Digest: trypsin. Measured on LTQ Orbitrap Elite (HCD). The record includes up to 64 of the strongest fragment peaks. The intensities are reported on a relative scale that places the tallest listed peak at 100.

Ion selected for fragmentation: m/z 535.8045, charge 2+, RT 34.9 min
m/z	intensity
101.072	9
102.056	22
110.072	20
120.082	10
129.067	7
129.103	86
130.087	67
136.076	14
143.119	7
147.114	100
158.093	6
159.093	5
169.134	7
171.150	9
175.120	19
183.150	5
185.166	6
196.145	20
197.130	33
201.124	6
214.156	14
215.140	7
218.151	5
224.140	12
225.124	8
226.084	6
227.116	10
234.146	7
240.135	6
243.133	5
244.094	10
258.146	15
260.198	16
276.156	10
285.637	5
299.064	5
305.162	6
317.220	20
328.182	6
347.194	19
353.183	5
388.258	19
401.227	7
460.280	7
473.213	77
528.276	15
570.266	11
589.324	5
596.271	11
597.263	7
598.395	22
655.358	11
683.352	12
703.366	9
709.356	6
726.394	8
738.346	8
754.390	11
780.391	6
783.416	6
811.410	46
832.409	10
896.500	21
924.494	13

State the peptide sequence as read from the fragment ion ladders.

Taking the precursor at m/z 535.8045 with its charge of 2+, we get a neutral mass of 1069.594 Da.

y ladder (C-terminus first), start = water + proton (19.018):
y1 147.114: +128.096 = K
y2 260.198: +113.084 = L/I
y3 317.220: +57.022 = G
y4 388.258: +71.038 = A
y6 598.395: +210.137 = a gap that could be L/I + P
From: last y ion; to: whole peptide (MH+); difference: 472.21 = a gap that this step does not resolve

b series (read from the N-terminus; start 1.007, a proton):
b ion 473.213: +472.206 = a gap that this step does not resolve
b ion 570.266: +97.053 = P
b ion 683.352: +113.086 = L/I
b ion 754.390: +71.038 = A
b ion 811.410: +57.020 = G
b ion 924.494: +113.084 = L/I
From the last b ion to the whole peptide (MH+ - H2O): 128.10 = K

Sequence with mass gaps: [472.206]PLAGLK. Each L may be isoleucine.

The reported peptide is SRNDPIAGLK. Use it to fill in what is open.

Gap 472.206 -> SRND (472.203)
The whole peptide comes to 1069.588 Da, against 1069.594 measured.

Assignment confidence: 99%
Matched peaks: 101.072 -> internal AG-28, 129.067 -> internal AG, 129.103 -> y1-18, 130.087 -> y1-17, 147.114 -> y1, 227.116 -> b2-17, 260.198 -> y2, 285.637 -> b5^2, 317.220 -> y3, 388.258 -> y4, 473.213 -> b4, 570.266 -> b5, 598.395 -> y6, 655.358 -> a6, 683.352 -> b6, 726.394 -> a7, 754.390 -> b7, 783.416 -> a8, 811.410 -> b8, 896.500 -> a9, 924.494 -> b9